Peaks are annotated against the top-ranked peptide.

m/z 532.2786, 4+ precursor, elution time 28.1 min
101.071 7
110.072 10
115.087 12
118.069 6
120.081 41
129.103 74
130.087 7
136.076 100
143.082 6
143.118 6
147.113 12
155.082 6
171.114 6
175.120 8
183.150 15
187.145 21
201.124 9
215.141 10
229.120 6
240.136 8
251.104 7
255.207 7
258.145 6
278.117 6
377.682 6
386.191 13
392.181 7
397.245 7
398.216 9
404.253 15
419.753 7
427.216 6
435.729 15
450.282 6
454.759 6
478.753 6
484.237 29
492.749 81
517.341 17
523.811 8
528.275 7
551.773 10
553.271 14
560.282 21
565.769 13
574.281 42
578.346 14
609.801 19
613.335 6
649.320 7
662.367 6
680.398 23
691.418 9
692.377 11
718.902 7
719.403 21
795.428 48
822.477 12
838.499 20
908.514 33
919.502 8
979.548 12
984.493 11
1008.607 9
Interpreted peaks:
  147.113 y1 +K
  404.253 y3 +KE
  517.341 y4 +L
  680.398 y5 +Y
  795.428 y6 +D
  398.216 y6++
  908.514 y7 +L
  454.759 y7++
  979.548 y8 +A
  258.145 b2 +KE
  553.271 b5 +GTH
  386.191 b7++ +FA
  435.729 b8++ +V
  984.493 b9 +N
  492.749 b9++
  574.281 b10++ +Y
  609.801 b11++ +A
  129.103 y1-H2O
  130.087 y1-NH3
  240.136 b2-H2O
  377.682 b7-NH3++
  427.216 b8-NH3++
  484.237 b9-NH3++
  565.769 b10-NH3++
  143.118 internal AV-CO
  171.114 internal AV
  201.124 internal LD-CO
  229.120 internal LD
  278.117 internal NY
  392.181 internal LDY
  110.072 imm. H
  120.081 imm. F
  136.076 imm. Y
Best candidate: KEGTHFAVNYALDYLKEK
Estimated confidence: firm, 99%
Error: +0.4 ppm
Measured neutral mass: 2125.085 Da
Order not shown by the fragments: K1-E2, G3-H5, F6-A7, K16-E17

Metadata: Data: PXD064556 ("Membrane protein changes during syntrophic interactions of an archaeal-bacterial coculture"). Species listed for the study: Nitratidesulfovibrio vulgaris str. Hildenborough and Methanococcus maripaludis S2. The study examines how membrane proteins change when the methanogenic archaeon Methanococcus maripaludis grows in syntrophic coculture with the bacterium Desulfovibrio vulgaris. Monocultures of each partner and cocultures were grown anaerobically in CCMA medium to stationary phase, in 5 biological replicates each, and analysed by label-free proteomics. The digesting enzyme was trypsin. Instrument: Orbitrap Exploris 480; fragmentation: HCD.